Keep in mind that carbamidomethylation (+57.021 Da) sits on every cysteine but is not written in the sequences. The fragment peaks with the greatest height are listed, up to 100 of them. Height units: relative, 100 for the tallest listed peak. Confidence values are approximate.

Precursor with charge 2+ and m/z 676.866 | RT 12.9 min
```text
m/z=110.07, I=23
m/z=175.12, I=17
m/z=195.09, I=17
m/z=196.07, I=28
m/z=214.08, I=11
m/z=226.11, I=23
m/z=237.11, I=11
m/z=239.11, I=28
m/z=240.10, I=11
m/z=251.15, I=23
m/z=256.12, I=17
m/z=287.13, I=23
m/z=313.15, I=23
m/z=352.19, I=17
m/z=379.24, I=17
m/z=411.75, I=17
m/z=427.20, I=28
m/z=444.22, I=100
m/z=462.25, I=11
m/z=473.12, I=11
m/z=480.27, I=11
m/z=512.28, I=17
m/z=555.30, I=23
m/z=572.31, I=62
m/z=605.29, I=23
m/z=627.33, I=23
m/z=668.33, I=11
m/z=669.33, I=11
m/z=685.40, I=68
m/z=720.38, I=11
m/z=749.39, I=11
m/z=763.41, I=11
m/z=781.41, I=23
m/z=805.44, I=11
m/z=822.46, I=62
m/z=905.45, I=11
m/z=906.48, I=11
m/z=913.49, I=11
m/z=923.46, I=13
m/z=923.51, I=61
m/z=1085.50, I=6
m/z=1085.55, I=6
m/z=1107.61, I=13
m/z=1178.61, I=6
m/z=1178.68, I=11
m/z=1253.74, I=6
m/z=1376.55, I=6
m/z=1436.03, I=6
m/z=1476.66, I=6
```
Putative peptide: VGSSVTHLKPGDR
Match probability: 99%
PTMs: none
Molecular formula: C57H97N19O19
Calculated monoisotopic mass: 1351.7208 Da
Cleavages seen: 8 of 12
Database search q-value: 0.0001
Protein match: Sorbitol dehydrogenase (SORD, G1T704)
Protein's organism: Oryctolagus cuniculus
Precursor neutral mass: 1351.717 Da
Order not shown by the fragments: G2-S3, S4-V5, P10-D12
Interpreted peaks:
m/z 175.12: y1
m/z 444.22: y4
m/z 572.31: y5
m/z 685.40: y6
m/z 822.46: y7
m/z 462.25: y8²⁺
m/z 555.30: y10²⁺
m/z 627.33: y12²⁺
m/z 668.33: b7
m/z 781.41: b8
m/z 1178.61: b12
m/z 427.20: y4-NH3
m/z 906.48: y8-NH3
m/z 313.15: b4-H2O
m/z 763.41: b8-H2O
m/z 239.11: internal-TH
m/z 251.15: internal-HL
m/z 379.24: internal-HLK
m/z 110.07: imm(H)

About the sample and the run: The origin of the sample is Oryctolagus cuniculus. Recorded for this sample: strain: paternal line R; material: seminal plasma; extract: 1D SDS-PAGE gel slices, in-gel trypsin digest. Proteins were cut into peptides with trypsin. Which instrument? TripleTOF 5600.